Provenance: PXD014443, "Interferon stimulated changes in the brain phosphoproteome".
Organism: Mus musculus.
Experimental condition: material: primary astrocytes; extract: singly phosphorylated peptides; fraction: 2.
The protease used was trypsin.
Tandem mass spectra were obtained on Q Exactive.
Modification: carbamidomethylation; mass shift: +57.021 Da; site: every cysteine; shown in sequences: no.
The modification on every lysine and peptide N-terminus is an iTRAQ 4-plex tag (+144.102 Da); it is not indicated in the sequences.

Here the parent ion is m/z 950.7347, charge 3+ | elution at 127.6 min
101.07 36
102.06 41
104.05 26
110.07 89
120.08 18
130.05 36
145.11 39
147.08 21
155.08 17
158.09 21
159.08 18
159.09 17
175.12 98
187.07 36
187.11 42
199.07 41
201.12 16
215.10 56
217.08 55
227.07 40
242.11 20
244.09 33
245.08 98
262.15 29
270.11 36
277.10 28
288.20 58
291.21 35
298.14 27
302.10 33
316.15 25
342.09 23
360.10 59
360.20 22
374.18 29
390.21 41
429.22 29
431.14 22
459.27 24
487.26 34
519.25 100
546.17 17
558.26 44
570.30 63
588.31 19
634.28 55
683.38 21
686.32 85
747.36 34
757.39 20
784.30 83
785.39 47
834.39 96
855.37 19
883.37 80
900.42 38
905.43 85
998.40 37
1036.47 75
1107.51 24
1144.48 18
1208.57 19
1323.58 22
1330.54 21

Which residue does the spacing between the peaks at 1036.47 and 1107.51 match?
Gap of 71.04 observed, consistent with residue mass 71.04 for alanine (A).

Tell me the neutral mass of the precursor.
2849.182 Da, which is the difference m/z − 1.00728 multiplied by 3.

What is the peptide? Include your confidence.
TNS[+79.9663]EQVDEDADVDTAMASLDEQSR (prob. 0.98)

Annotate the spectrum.
101.07 = immonium Q, 102.06 = immonium E, 104.05 = immonium M, 145.11 = whole tag, 158.09 = y1-NH3, 159.08 = internal-AS, 175.12 = y1, 187.07 = internal-DA, 187.11 = internal-VD-CO, 199.07 = internal-DT-H2O, 201.12 = internal-SL, 215.10 = internal-VD, 217.08 = internal-DT, 227.07 = internal-DE-H2O, 245.08 = internal-DE, 262.15 = y2, 298.14 = internal-VDT-H2O, 302.10 = internal-DAD, 316.15 = internal-VDT, 342.09 = internal-DED-H2O, 360.10 = internal-DED, 360.20 = b2, 390.21 = y3, 429.22 = b3-H3PO4, 431.14 = internal-DEDA, 519.25 = y4, 558.26 = b4-H3PO4, 634.28 = y5, 686.32 = b5-H3PO4, 747.36 = y6, 784.30 = b5, 785.39 = b6-H3PO4, 834.39 = y7, 855.37 = a6, 883.37 = b6, 900.42 = b7-H3PO4, 905.43 = y8, 998.40 = b7, 1036.47 = y9, 1107.51 = y10, 1144.48 = b9-H3PO4, 1208.57 = y11, 1323.58 = y12, 1330.54 = b11-H3PO4